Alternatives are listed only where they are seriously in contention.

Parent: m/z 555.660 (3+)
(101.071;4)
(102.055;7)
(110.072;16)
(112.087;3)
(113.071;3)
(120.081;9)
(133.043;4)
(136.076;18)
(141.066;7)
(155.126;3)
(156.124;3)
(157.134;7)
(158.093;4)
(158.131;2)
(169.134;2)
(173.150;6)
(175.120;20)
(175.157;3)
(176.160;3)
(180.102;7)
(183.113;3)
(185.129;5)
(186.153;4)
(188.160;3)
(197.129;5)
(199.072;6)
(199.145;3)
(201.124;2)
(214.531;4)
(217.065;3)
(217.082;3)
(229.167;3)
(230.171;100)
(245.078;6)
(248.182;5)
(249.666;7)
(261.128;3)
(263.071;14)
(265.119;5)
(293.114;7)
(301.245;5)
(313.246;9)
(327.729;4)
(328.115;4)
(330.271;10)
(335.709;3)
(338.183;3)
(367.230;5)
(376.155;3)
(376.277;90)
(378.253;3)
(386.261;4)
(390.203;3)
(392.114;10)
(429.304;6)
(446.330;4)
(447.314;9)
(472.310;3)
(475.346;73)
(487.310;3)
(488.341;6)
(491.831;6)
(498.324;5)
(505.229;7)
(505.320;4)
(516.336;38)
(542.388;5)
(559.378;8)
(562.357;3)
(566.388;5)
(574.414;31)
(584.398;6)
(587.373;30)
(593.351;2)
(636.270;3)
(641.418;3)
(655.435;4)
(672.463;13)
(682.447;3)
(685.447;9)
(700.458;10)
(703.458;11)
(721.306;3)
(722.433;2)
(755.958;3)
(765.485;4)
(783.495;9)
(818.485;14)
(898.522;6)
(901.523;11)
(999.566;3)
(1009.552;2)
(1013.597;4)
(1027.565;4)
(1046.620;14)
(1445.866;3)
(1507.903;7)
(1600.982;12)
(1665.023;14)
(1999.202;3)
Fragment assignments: y1 = 376.28; y2 = 475.35; y3 = 574.41; y4 = 703.46; y5 = 818.49; b3 = 516.34; b4 = 587.37; b5 = 700.46; y4-H2O = 685.45; y6-CH4SO = 901.52; b2-H2O = 141.07; b3-H2O = 498.32; b3-H2O(2+) = 249.67; b5-H2O = 682.45; b6-CH4SO = 783.50; b7-CH4SO = 898.52; b8-CH4SO = 1027.57; a3 = 488.34; a4 = 559.38; a5 = 672.46; int LM[Oxidation]D = 376.16; int M[Oxidation]DE = 392.11; int K[TMT6plex]AL = 542.39; immonium E = 102.06; tag ion = 230.17
ID: GTK[TMT6plex]ALM[Oxidation]DEVVK[TMT6plex]
Est. probability: 0.99
Molecular formula: C67[13C]8H131N15[15N]2O22S | Calculated mass: 1663.9584 Da | Bond coverage: 8 of 10 | Source protein: Phosphoglycerate kinase 1 (PGK1, P00558) | Species: Homo sapiens | Measured neutral mass: 1663.958 Da | Order not fixed by the main ion series: G1-K3

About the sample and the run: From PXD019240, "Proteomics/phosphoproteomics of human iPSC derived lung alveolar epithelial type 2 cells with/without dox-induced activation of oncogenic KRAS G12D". The sample comes from Homo sapiens. Conditions of this sample: strain: iPSC line with NKX2-1 GFP and SFTPC tdTomato reporters; material: iPSC-derived alveolar epithelial type 2 cells; genotype: doxycycline-inducible KRAS G12D in AAVS1; extract: whole proteome; tmt mix: doxycycline vs vehicle. Proteins were digested with trypsin. The instrument used was Q Exactive HF-X. Note that fragments of known charge are reported as if singly charged.